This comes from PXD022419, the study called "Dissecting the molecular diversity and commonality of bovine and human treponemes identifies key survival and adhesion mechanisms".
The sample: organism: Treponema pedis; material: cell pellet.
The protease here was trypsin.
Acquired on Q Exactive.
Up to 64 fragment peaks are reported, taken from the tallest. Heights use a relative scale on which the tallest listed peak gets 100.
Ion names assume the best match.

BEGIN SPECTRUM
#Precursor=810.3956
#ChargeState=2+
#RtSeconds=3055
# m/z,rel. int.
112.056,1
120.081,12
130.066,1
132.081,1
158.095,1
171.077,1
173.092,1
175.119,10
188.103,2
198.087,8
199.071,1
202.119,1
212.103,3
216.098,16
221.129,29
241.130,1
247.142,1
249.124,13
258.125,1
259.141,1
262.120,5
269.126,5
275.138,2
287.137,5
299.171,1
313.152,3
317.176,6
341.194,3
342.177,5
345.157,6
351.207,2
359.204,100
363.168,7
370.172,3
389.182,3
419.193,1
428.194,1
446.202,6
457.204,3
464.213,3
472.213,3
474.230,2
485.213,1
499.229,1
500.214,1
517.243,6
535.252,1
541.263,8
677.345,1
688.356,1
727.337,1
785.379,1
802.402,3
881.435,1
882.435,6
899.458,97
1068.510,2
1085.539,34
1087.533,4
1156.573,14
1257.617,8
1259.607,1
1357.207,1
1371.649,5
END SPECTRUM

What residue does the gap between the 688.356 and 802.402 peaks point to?
A residue mass of 114.043, that of asparagine (N), matches the observed gap of 114.046.

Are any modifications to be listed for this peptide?
The answer is no.

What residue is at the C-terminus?
Arginine [R].

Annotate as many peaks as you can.
120.081 imm F, 158.095 y1-NH3+, 173.092 internal TA, 175.119 y1+, 188.103 internal NT-CO, 198.087 internal NT-H2O, 212.103 internal PN, 216.098 internal NT, 221.129 a2+, 249.124 b2+, 258.125 internal AW, 262.120 internal FN, 269.126 internal NTA-H2O, 287.137 internal NTA, 313.152 internal PNT, 341.194 y3-H2O+, 342.177 y3-NH3+, 345.157 b3-H2O+, 359.204 y3+, 363.168 b3+, 446.202 b4-H2O+, 457.204 y4-NH3+, 464.213 b4+, 474.230 y4+, 499.229 internal WPNT, 517.243 b5-H2O+, 535.252 b5+, 541.263 internal PNTLD, 688.356 y6+, 785.379 y7-NH3+, 802.402 y7+, 881.435 y8-H2O+, 882.435 y8-NH3+, 899.458 y8+, 1068.510 y9-NH3+, 1085.539 y9+, 1156.573 y10+, 1257.617 y11+, 1371.649 y12+

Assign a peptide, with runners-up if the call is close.
1. TFNTAWPNTLDPSR (0.99)

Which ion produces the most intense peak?
The m/z 359.204 peak is y3+, meaning the last 3 residues (PSR), charge 1+.